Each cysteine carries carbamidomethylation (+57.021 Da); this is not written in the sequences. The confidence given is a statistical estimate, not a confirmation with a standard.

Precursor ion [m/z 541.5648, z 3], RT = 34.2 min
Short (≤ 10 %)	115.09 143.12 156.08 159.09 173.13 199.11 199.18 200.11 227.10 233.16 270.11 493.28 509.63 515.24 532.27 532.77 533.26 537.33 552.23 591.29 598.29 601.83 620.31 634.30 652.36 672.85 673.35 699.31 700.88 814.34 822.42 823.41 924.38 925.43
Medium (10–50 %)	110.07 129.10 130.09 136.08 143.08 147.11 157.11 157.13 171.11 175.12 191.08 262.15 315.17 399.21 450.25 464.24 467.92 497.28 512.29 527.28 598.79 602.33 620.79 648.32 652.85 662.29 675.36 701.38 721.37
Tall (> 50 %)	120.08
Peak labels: [(147.11, "y1 +K"), (552.23, "y4 +EEM(ox)"), (699.31, "y5 +F"), (814.34, "y6 +D"), (662.29, "b6"), (924.38, "b8 +FD"), (129.10, "y1-H2O"), (130.09, "y1-NH3"), (515.24, "b5-H2O"), (120.08, "imm F")]
Best candidate: RMTGSEFDFEEM(ox)K, probability 90%
Modified residues: oxidation on M12
Calculated mass: 1621.6752 Da
Mass error: -1.6 ppm
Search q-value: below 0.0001

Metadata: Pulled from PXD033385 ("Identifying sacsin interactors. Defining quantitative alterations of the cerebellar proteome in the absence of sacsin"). The study's record names Homo sapiens and Mus musculus. Sample details: strain: C57BL/6; material: cerebellum; genotype: Sacs knockout; extract: whole tissue lysate (8 M urea); method: Orbitrap Exploris 480. The peptides result from digestion with trypsin. Fragmentation technique: HCD.